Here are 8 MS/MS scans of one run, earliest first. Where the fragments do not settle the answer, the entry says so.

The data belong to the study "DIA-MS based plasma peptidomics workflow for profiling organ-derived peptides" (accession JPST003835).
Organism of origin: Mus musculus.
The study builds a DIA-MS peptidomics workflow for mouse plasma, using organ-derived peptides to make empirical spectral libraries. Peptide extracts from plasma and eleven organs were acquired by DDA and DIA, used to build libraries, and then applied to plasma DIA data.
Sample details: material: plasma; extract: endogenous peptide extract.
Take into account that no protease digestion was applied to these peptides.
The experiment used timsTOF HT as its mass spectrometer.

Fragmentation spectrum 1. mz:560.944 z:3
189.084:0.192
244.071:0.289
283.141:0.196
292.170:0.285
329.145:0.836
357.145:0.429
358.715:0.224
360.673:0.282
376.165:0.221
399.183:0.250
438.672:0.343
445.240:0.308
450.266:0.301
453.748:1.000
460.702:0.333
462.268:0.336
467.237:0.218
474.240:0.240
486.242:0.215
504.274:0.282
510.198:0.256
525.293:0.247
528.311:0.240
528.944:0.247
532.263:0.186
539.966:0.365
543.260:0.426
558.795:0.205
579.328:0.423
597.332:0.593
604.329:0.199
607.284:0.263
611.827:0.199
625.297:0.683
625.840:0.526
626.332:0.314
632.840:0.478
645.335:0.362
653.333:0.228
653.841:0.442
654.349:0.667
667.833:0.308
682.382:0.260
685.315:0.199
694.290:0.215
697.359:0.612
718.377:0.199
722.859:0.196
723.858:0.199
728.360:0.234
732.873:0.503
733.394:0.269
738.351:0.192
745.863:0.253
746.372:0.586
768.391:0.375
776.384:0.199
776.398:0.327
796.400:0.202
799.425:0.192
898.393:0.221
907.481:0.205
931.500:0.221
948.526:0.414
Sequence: ESASGETLHSPKVGQPG
Estimated confidence: 90%
Alternatives: -
Elemental formula: C70H113N21O27
Explained intensity: 27%
Bonds covered: 6 of 16
From protein: Alpha-2-HS-glycoprotein (Ahsg, P29699)
Observed mass: 1679.810 Da
Peak identities:
189.084:0.192 a(2)
244.071:0.289 unknown
283.141:0.196 y(3)-H2O
292.170:0.285 unknown
329.145:0.836 unknown
357.145:0.429 b(4)-H2O
358.715:0.224 unknown
360.673:0.282 unknown
376.165:0.221 unknown
399.183:0.250 unknown
438.672:0.343 unknown
445.240:0.308 unknown
450.266:0.301 unknown
453.748:1.000 y(9)²⁺
460.702:0.333 unknown
462.268:0.336 unknown
467.237:0.218 unknown
474.240:0.240 unknown
486.242:0.215 unknown
504.274:0.282 unknown
510.198:0.256 unknown
525.293:0.247 unknown
528.311:0.240 unknown
528.944:0.247 unknown
532.263:0.186 unknown
539.966:0.365 unknown
543.260:0.426 unknown
558.795:0.205 unknown
579.328:0.423 unknown
597.332:0.593 unknown
604.329:0.199 unknown
607.284:0.263 unknown
611.827:0.199 unknown
625.297:0.683 unknown
625.840:0.526 unknown
626.332:0.314 unknown
632.840:0.478 unknown
645.335:0.362 y(13)-NH3²⁺
653.333:0.228 b(13)-H2O²⁺
653.841:0.442 y(13)²⁺
654.349:0.667 unknown
667.833:0.308 unknown
682.382:0.260 y(7)
685.315:0.199 unknown
694.290:0.215 unknown
697.359:0.612 y(14)²⁺
718.377:0.199 unknown
722.859:0.196 unknown
723.858:0.199 y(15)-H2O²⁺
728.360:0.234 unknown
732.873:0.503 y(15)²⁺
733.394:0.269 unknown
738.351:0.192 unknown
745.863:0.253 b(15)-H2O²⁺
746.372:0.586 b(15)-NH3²⁺
768.391:0.375 unknown
776.384:0.199 unknown
776.398:0.327 y(16)²⁺
796.400:0.202 unknown
799.425:0.192 unknown
898.393:0.221 unknown
907.481:0.205 unknown
931.500:0.221 unknown
948.526:0.414 unknown

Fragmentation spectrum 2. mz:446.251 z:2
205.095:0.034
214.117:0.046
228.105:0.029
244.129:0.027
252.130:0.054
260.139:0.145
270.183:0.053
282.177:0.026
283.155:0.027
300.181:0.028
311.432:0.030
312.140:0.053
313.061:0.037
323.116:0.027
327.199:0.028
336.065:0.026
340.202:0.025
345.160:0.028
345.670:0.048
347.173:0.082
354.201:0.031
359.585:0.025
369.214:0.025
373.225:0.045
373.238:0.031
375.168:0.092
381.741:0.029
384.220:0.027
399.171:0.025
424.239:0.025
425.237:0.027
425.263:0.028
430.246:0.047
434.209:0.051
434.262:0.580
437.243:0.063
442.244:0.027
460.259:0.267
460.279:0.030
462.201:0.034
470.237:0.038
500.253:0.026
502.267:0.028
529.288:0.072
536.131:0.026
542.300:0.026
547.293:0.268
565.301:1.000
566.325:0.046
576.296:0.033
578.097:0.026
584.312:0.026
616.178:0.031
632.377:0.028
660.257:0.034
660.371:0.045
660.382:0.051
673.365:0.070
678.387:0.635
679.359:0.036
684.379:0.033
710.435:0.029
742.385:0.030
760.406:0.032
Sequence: GGVIMKSSI
Estimated confidence: 98%
Alternatives: -
Elemental formula: C38H70N10O12S
Explained intensity: 66%
Bonds covered: 5 of 8
From protein: Solute carrier organic anion transporter family member 1B2 (Slco1b2, Q9JJL3)
Observed mass: 890.487 Da
Peak identities:
205.095:0.034 unknown
214.117:0.046 b(3)
228.105:0.029 unknown
244.129:0.027 unknown
252.130:0.054 unknown
260.139:0.145 unknown
270.183:0.053 GVI internal
282.177:0.026 unknown
283.155:0.027 y(5)²⁺
300.181:0.028 unknown
311.432:0.030 unknown
312.140:0.053 unknown
313.061:0.037 unknown
323.116:0.027 unknown
327.199:0.028 b(4)
336.065:0.026 unknown
340.202:0.025 unknown
345.160:0.028 unknown
345.670:0.048 unknown
347.173:0.082 MKS internal
354.201:0.031 unknown
359.585:0.025 unknown
369.214:0.025 unknown
373.225:0.045 IMK internal
373.238:0.031 unknown
375.168:0.092 unknown
381.741:0.029 unknown
384.220:0.027 unknown
399.171:0.025 unknown
424.239:0.025 unknown
425.237:0.027 unknown
425.263:0.028 unknown
430.246:0.047 unknown
434.209:0.051 MKSS internal
434.262:0.580 y(4)
437.243:0.063 p-H2O²⁺
442.244:0.027 unknown
460.259:0.267 IMKS internal
460.279:0.030 unknown
462.201:0.034 unknown
470.237:0.038 unknown
500.253:0.026 unknown
502.267:0.028 unknown
529.288:0.072 unknown
536.131:0.026 unknown
542.300:0.026 unknown
547.293:0.268 y(5)-H2O
565.301:1.000 y(5)
566.325:0.046 unknown
576.296:0.033 unknown
578.097:0.026 unknown
584.312:0.026 unknown
616.178:0.031 unknown
632.377:0.028 unknown
660.257:0.034 unknown
660.371:0.045 y(6)-H2O
660.382:0.051 unknown
673.365:0.070 b(7)
678.387:0.635 y(6)
679.359:0.036 unknown
684.379:0.033 unknown
710.435:0.029 unknown
742.385:0.030 b(8)-H2O
760.406:0.032 b(8)

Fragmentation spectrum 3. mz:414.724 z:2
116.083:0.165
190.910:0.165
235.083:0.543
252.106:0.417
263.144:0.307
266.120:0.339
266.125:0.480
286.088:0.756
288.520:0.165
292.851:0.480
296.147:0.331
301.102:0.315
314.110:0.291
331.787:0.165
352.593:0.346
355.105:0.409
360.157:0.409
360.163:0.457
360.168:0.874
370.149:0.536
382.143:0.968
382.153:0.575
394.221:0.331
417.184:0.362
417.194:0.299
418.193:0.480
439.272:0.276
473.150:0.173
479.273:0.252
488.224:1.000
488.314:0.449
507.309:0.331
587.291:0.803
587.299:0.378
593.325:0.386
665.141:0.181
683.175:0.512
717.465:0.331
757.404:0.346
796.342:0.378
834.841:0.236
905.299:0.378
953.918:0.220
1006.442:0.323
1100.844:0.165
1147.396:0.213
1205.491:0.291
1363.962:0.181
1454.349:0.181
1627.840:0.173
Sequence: AGLVAGHGF
Estimated confidence: 99%
Alternatives: -
Elemental formula: C38H57N11O10
Explained intensity: 18%
Bonds covered: 5 of 8
From protein: Peroxisomal succinyl-coenzyme A thioesterase (Acot4, Q8BWN8)
Observed mass: 827.433 Da
Peak identities:
116.083:0.165 unknown
190.910:0.165 unknown
235.083:0.543 unknown
252.106:0.417 unknown
263.144:0.307 unknown
266.120:0.339 unknown
266.125:0.480 unknown
286.088:0.756 unknown
288.520:0.165 unknown
292.851:0.480 unknown
296.147:0.331 unknown
301.102:0.315 unknown
314.110:0.291 unknown
331.787:0.165 unknown
352.593:0.346 unknown
355.105:0.409 unknown
360.157:0.409 unknown
360.163:0.457 unknown
360.168:0.874 y(3)
370.149:0.536 unknown
382.143:0.968 unknown
382.153:0.575 unknown
394.221:0.331 unknown
417.184:0.362 y(4)
417.194:0.299 unknown
418.193:0.480 unknown
439.272:0.276 unknown
473.150:0.173 unknown
479.273:0.252 unknown
488.224:1.000 y(5)
488.314:0.449 unknown
507.309:0.331 unknown
587.291:0.803 y(6)
587.299:0.378 unknown
593.325:0.386 unknown
665.141:0.181 unknown
683.175:0.512 unknown
717.465:0.331 unknown
757.404:0.346 y(8)
796.342:0.378 unknown
834.841:0.236 unknown
905.299:0.378 unknown
953.918:0.220 unknown
1006.442:0.323 unknown
1100.844:0.165 unknown
1147.396:0.213 unknown
1205.491:0.291 unknown
1363.962:0.181 unknown
1454.349:0.181 unknown
1627.840:0.173 unknown

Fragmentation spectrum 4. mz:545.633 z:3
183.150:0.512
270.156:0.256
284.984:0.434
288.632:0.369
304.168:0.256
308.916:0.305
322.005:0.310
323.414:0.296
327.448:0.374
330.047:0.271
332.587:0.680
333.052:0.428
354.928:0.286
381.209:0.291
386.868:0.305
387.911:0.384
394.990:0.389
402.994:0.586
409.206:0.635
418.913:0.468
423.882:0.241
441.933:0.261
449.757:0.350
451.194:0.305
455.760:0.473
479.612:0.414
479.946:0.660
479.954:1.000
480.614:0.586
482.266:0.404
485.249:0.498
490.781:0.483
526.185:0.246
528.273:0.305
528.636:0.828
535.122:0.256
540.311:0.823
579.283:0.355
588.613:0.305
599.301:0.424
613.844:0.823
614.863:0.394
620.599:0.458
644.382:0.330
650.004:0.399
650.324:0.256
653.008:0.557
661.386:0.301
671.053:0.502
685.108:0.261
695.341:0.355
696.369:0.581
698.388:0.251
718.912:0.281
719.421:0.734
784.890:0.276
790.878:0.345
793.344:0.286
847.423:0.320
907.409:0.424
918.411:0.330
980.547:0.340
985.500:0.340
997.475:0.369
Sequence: (pyro)-QSPIFVGKVVDPTHK
Estimated confidence: 45%
Alternatives: (pyro)-QSPLFVGKVVDPTHK 45%
Mass alone cannot separate the I and L versions.
Observed mass: 1633.877 Da
Peak identities for the leading candidate:
183.150:0.512 unknown
270.156:0.256 unknown
284.984:0.434 unknown
288.632:0.369 unknown
304.168:0.256 unknown
308.916:0.305 unknown
322.005:0.310 unknown
323.414:0.296 unknown
327.448:0.374 unknown
330.047:0.271 unknown
332.587:0.680 unknown
333.052:0.428 unknown
354.928:0.286 unknown
381.209:0.291 a(4)
386.868:0.305 unknown
387.911:0.384 unknown
394.990:0.389 unknown
402.994:0.586 unknown
409.206:0.635 b(4)
418.913:0.468 unknown
423.882:0.241 unknown
441.933:0.261 unknown
449.757:0.350 unknown
451.194:0.305 DPTH internal
455.760:0.473 unknown
479.612:0.414 y(13)³⁺
479.946:0.660 y(13)³⁺ iso1
479.954:1.000 unknown
480.614:0.586 unknown
482.266:0.404 y(4)
485.249:0.498 unknown
490.781:0.483 y(9)²⁺
526.185:0.246 unknown
528.273:0.305 unknown
528.636:0.828 unknown
535.122:0.256 unknown
540.311:0.823 y(10)²⁺
579.283:0.355 y(5)-H2O
588.613:0.305 unknown
599.301:0.424 unknown
613.844:0.823 y(11)²⁺
614.863:0.394 unknown
620.599:0.458 unknown
644.382:0.330 unknown
650.004:0.399 unknown
650.324:0.256 unknown
653.008:0.557 unknown
661.386:0.301 y(12)-H2O²⁺
671.053:0.502 unknown
685.108:0.261 unknown
695.341:0.355 b(7)-NH3
696.369:0.581 y(6)
698.388:0.251 unknown
718.912:0.281 y(13)²⁺
719.421:0.734 unknown
784.890:0.276 unknown
790.878:0.345 unknown
793.344:0.286 unknown
847.423:0.320 unknown
907.409:0.424 unknown
918.411:0.330 unknown
980.547:0.340 y(9)
985.500:0.340 unknown
997.475:0.369 unknown

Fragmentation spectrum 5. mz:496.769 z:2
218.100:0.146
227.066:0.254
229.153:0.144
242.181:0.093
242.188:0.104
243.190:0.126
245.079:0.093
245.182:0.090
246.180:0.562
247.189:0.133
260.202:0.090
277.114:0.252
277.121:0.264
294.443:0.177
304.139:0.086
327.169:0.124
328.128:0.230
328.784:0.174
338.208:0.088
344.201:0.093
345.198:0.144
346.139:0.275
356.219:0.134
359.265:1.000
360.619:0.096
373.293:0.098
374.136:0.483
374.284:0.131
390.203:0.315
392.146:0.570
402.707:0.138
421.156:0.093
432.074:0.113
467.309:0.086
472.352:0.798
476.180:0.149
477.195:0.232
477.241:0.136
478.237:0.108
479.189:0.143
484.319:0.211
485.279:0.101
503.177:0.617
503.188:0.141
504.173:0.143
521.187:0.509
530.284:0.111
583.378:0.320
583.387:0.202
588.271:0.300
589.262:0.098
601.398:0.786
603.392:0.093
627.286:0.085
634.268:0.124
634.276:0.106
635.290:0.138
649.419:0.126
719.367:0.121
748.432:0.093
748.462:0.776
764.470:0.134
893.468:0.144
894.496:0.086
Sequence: EDFEILKV
Estimated confidence: 50%
Alternatives: EDFEIIKV 50%
Mass alone cannot separate the I and L versions.
Observed mass: 991.523 Da
Peak identities for the leading candidate:
218.100:0.146 unknown
227.066:0.254 b(2)-H2O
229.153:0.144 y(2)-NH3
242.181:0.093 unknown
242.188:0.104 LK internal
243.190:0.126 unknown
245.079:0.093 b(2)
245.182:0.090 unknown
246.180:0.562 y(2)
247.189:0.133 unknown
260.202:0.090 unknown
277.114:0.252 unknown
277.121:0.264 FE internal
294.443:0.177 unknown
304.139:0.086 unknown
327.169:0.124 unknown
328.128:0.230 unknown
328.784:0.174 unknown
338.208:0.088 EIL-H2O internal
344.201:0.093 unknown
345.198:0.144 unknown
346.139:0.275 unknown
356.219:0.134 EIL internal
359.265:1.000 y(3)
360.619:0.096 unknown
373.293:0.098 unknown
374.136:0.483 b(3)-H2O
374.284:0.131 unknown
390.203:0.315 FEI internal
392.146:0.570 b(3)
402.707:0.138 unknown
421.156:0.093 unknown
432.074:0.113 unknown
467.309:0.086 unknown
472.352:0.798 y(4)
476.180:0.149 unknown
477.195:0.232 unknown
477.241:0.136 unknown
478.237:0.108 unknown
479.189:0.143 unknown
484.319:0.211 unknown
485.279:0.101 unknown
503.177:0.617 b(4)-H2O
503.188:0.141 unknown
504.173:0.143 unknown
521.187:0.509 b(4)
530.284:0.111 unknown
583.378:0.320 y(5)-H2O
583.387:0.202 unknown
588.271:0.300 unknown
589.262:0.098 unknown
601.398:0.786 y(5)
603.392:0.093 unknown
627.286:0.085 unknown
634.268:0.124 unknown
634.276:0.106 b(5)
635.290:0.138 unknown
649.419:0.126 unknown
719.367:0.121 unknown
748.432:0.093 unknown
748.462:0.776 y(6)
764.470:0.134 unknown
893.468:0.144 unknown
894.496:0.086 unknown

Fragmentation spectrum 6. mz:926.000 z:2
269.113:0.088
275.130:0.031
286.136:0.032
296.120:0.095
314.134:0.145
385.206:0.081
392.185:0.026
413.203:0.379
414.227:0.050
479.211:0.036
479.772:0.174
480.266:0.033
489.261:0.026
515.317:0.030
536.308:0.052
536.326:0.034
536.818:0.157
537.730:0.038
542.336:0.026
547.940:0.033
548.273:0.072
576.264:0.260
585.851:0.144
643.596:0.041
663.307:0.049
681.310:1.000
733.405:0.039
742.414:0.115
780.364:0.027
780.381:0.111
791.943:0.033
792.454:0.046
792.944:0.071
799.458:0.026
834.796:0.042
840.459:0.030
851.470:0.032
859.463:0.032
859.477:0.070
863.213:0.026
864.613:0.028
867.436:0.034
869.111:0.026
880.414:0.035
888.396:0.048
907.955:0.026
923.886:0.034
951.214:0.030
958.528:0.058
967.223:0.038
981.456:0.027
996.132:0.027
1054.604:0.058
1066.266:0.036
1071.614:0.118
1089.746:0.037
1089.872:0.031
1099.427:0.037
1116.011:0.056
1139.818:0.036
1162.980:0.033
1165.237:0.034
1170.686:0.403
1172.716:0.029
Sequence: ATAKPQYVVLVPSEVYS
Estimated confidence: 90%
Alternatives: -
Elemental formula: C86H135N19O26
Explained intensity: 64%
Bonds covered: 6 of 16
Observed mass: 1849.985 Da
Peak identities:
269.113:0.088 y(2)
275.130:0.031 unknown
286.136:0.032 unknown
296.120:0.095 unknown
314.134:0.145 PSE internal
385.206:0.081 unknown
392.185:0.026 unknown
413.203:0.379 VPSE internal
414.227:0.050 unknown
479.211:0.036 y(4)-H2O
479.772:0.174 b(9)²⁺
480.266:0.033 unknown
489.261:0.026 unknown
515.317:0.030 unknown
536.308:0.052 b(10)²⁺
536.326:0.034 unknown
536.818:0.157 unknown
537.730:0.038 unknown
542.336:0.026 unknown
547.940:0.033 unknown
548.273:0.072 unknown
576.264:0.260 PSEVY internal
585.851:0.144 b(11)²⁺
643.596:0.041 unknown
663.307:0.049 y(6)-H2O
681.310:1.000 y(6)
733.405:0.039 b(14)-H2O²⁺
742.414:0.115 b(14)²⁺
780.364:0.027 unknown
780.381:0.111 y(7)
791.943:0.033 b(15)²⁺
792.454:0.046 unknown
792.944:0.071 unknown
799.458:0.026 unknown
834.796:0.042 unknown
840.459:0.030 unknown
851.470:0.032 unknown
859.463:0.032 b(8)
859.477:0.070 unknown
863.213:0.026 unknown
864.613:0.028 unknown
867.436:0.034 unknown
869.111:0.026 unknown
880.414:0.035 unknown
888.396:0.048 unknown
907.955:0.026 unknown
923.886:0.034 unknown
951.214:0.030 unknown
958.528:0.058 b(9)
967.223:0.038 unknown
981.456:0.027 unknown
996.132:0.027 unknown
1054.604:0.058 b(10)-NH3
1066.266:0.036 unknown
1071.614:0.118 b(10)
1089.746:0.037 unknown
1089.872:0.031 unknown
1099.427:0.037 unknown
1116.011:0.056 unknown
1139.818:0.036 unknown
1162.980:0.033 unknown
1165.237:0.034 unknown
1170.686:0.403 b(11)
1172.716:0.029 unknown

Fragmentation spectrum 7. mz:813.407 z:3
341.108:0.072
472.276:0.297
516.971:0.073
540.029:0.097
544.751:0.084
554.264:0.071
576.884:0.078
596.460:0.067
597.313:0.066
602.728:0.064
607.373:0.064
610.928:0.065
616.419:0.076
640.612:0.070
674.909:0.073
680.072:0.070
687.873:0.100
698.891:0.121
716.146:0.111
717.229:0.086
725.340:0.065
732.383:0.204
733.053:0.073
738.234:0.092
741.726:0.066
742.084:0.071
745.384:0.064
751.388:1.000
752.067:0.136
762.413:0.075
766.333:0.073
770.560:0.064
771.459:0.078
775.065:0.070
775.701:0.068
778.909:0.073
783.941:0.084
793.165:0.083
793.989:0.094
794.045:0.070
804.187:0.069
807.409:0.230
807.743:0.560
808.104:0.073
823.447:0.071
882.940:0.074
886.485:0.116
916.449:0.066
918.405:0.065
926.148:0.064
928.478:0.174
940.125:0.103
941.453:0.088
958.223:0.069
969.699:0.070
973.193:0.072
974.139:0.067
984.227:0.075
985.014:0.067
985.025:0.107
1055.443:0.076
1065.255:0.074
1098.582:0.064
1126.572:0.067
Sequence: GEGPELDVNMPKADVDISVPKLD
Estimated confidence: 90%
Alternatives: -
Elemental formula: C105H172N26O38S
Explained intensity: 42%
Bonds covered: 8 of 22
From protein: AHNAK nucleoprotein (Ahnak, E9Q616)
Observed mass: 2437.199 Da
Peak identities:
341.108:0.072 unknown
472.276:0.297 y(4)
516.971:0.073 unknown
540.029:0.097 unknown
544.751:0.084 unknown
554.264:0.071 unknown
576.884:0.078 unknown
596.460:0.067 unknown
597.313:0.066 unknown
602.728:0.064 unknown
607.373:0.064 unknown
610.928:0.065 unknown
616.419:0.076 unknown
640.612:0.070 unknown
674.909:0.073 unknown
680.072:0.070 unknown
687.873:0.100 unknown
698.891:0.121 y(13)²⁺
716.146:0.111 unknown
717.229:0.086 unknown
725.340:0.065 unknown
732.383:0.204 y(20)³⁺
733.053:0.073 unknown
738.234:0.092 unknown
741.726:0.066 unknown
742.084:0.071 unknown
745.384:0.064 unknown
751.388:1.000 y(21)³⁺
752.067:0.136 unknown
762.413:0.075 unknown
766.333:0.073 unknown
770.560:0.064 unknown
771.459:0.078 y(7)
775.065:0.070 unknown
775.701:0.068 unknown
778.909:0.073 unknown
783.941:0.084 unknown
793.165:0.083 unknown
793.989:0.094 unknown
794.045:0.070 unknown
804.187:0.069 unknown
807.409:0.230 p-H2O³⁺
807.743:0.560 p-NH3³⁺
808.104:0.073 unknown
823.447:0.071 unknown
882.940:0.074 unknown
886.485:0.116 y(8)
916.449:0.066 unknown
918.405:0.065 unknown
926.148:0.064 unknown
928.478:0.174 y(17)²⁺
940.125:0.103 unknown
941.453:0.088 unknown
958.223:0.069 unknown
969.699:0.070 unknown
973.193:0.072 unknown
974.139:0.067 unknown
984.227:0.075 unknown
985.014:0.067 y(18)²⁺
985.025:0.107 unknown
1055.443:0.076 unknown
1065.255:0.074 unknown
1098.582:0.064 unknown
1126.572:0.067 y(21)²⁺

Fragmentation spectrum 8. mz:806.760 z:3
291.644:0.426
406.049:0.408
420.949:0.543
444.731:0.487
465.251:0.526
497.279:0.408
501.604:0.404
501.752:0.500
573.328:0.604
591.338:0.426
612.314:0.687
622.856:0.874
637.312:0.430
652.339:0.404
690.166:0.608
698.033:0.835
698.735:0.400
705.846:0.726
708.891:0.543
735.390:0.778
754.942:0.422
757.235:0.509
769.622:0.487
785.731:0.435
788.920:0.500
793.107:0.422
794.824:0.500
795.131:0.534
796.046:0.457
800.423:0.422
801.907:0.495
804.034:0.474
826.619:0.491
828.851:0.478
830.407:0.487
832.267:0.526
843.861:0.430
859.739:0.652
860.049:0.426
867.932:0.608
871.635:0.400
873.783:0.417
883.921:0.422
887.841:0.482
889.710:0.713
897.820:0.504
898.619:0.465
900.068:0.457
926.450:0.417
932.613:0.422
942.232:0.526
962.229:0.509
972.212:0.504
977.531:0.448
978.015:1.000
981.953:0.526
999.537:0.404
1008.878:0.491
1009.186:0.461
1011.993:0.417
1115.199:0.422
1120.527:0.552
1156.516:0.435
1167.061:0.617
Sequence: VDLHFIALVHVDGHLYELDGR
Estimated confidence: 50%
Alternatives: none of these 50%
Observed mass: 2417.258 Da
Peak identities:
291.644:0.426 unknown
406.049:0.408 unknown
420.949:0.543 unknown
444.731:0.487 unknown
465.251:0.526 b(4)
497.279:0.408 unknown
501.604:0.404 unknown
501.752:0.500 y(8)²⁺
573.328:0.604 b(10)²⁺
591.338:0.426 unknown
612.314:0.687 b(5)
622.856:0.874 b(11)²⁺
637.312:0.430 y(11)²⁺
652.339:0.404 unknown
690.166:0.608 unknown
698.033:0.835 unknown
698.735:0.400 unknown
705.846:0.726 y(12)²⁺
708.891:0.543 b(13)²⁺
735.390:0.778 y(19)³⁺
754.942:0.422 unknown
757.235:0.509 unknown
769.622:0.487 unknown
785.731:0.435 unknown
788.920:0.500 unknown
793.107:0.422 unknown
794.824:0.500 unknown
795.131:0.534 unknown
796.046:0.457 unknown
800.423:0.422 unknown
801.907:0.495 unknown
804.034:0.474 unknown
826.619:0.491 unknown
828.851:0.478 unknown
830.407:0.487 unknown
832.267:0.526 unknown
843.861:0.430 unknown
859.739:0.652 unknown
860.049:0.426 unknown
867.932:0.608 unknown
871.635:0.400 unknown
873.783:0.417 unknown
883.921:0.422 unknown
887.841:0.482 unknown
889.710:0.713 unknown
897.820:0.504 unknown
898.619:0.465 unknown
900.068:0.457 unknown
926.450:0.417 unknown
932.613:0.422 unknown
942.232:0.526 unknown
962.229:0.509 unknown
972.212:0.504 unknown
977.531:0.448 y(17)²⁺
978.015:1.000 unknown
981.953:0.526 unknown
999.537:0.404 unknown
1008.878:0.491 unknown
1009.186:0.461 unknown
1011.993:0.417 unknown
1115.199:0.422 unknown
1120.527:0.552 unknown
1156.516:0.435 y(10)-H2O
1167.061:0.617 unknown